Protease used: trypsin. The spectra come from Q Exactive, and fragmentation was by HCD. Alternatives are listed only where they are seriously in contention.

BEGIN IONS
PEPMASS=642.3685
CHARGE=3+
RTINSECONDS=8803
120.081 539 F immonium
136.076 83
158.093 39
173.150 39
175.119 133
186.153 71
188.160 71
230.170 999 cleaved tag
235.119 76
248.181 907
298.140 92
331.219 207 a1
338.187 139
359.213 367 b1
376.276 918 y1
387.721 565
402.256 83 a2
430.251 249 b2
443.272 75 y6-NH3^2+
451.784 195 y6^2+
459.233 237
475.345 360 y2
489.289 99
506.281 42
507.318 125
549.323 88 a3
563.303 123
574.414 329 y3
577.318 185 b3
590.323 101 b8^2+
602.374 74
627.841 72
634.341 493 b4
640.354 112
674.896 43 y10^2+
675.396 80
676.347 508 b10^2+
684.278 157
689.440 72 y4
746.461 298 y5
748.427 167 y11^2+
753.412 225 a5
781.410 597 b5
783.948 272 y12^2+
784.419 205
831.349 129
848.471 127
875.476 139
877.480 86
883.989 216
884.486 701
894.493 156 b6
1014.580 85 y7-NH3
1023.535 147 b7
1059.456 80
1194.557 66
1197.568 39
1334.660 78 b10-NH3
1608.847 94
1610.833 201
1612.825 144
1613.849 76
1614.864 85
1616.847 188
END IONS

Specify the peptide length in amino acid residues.
13 residues long.

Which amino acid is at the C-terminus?
Lysine, symbol K.

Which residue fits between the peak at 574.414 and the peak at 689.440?
The residue matching the gap of 115.026 is aspartate (D), residue mass 115.027.

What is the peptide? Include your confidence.
(+229.16)-EAFGFIERGDVVK(+229.16) (99%)

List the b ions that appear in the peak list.
b1, b2, b3, b4, b5, b6, b7, b8 and b10.